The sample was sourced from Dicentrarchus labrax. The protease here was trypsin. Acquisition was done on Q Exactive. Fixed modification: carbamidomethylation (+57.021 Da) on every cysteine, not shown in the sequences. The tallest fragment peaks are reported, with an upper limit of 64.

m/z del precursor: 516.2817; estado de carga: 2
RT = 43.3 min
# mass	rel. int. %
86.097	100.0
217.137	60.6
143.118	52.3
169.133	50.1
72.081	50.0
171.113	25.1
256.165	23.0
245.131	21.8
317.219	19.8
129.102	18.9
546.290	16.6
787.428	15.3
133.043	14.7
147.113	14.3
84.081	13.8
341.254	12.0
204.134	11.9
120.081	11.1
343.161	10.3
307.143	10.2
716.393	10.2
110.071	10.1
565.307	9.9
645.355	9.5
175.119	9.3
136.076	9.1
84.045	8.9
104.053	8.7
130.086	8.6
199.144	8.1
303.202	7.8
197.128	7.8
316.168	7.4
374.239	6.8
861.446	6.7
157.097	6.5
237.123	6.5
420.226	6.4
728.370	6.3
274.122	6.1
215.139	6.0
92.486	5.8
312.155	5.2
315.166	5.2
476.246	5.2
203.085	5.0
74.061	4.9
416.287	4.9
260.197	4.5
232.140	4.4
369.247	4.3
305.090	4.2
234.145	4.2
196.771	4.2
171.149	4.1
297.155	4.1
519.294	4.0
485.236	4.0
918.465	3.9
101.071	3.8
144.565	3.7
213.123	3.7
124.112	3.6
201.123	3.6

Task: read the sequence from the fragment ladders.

The neutral mass calculated from the precursor m/z 516.2817 and charge 2+ is 1030.549 Da.

Stepping through the y ions from the C-terminus, beginning from water plus a proton (19.018):
y1 147.113: +128.095 = K
y2 204.134: +57.021 = G
y3 303.202: +99.068 = V
y4 374.239: +71.037 = A
y6 546.290: +172.051 = possibly D + G (order not shown)
y7 645.355: +99.065 = V
y8 716.393: +71.038 = A
y9 787.428: +71.035 = A
y10 918.465: +131.037 = M
From the end of the y ladder to the whole peptide (MH+): 113.09 = L/I

b series, N-terminal end first, starting from the mass of a proton (1.007):
b2 245.131: +244.124 = possibly F + P, or L/I + M (order not shown)
b3 316.168: +71.037 = A

So far the sequence reads LMAAV<gap 172.051>AVGK, with masses in place of the unread parts. Read L as L or I.

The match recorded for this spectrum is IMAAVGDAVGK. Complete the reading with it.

The gap of 172.051 is GD, calculated 172.048.
Calculated mass 1030.548 Da; observed 1030.549 Da.

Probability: 99%
What each peak is: 72.081 immonium V | 84.081 immonium K-NH3 | 86.097 immonium L/I | 104.053 immonium M | 129.102 y1-H2O | 130.086 y1-NH3 | 143.118 int AV-CO | 147.113 y1 | 157.097 int VG | 171.113 int AV | 203.085 int MA | 204.134 y2 | 217.137 a2 | 245.131 b2 | 274.122 int MAA | 303.202 y3 | 316.168 b3 | 343.161 int AVGD | 374.239 y4 | 546.290 y6 | 645.355 y7 | 716.393 y8 | 787.428 y9 | 918.465 y10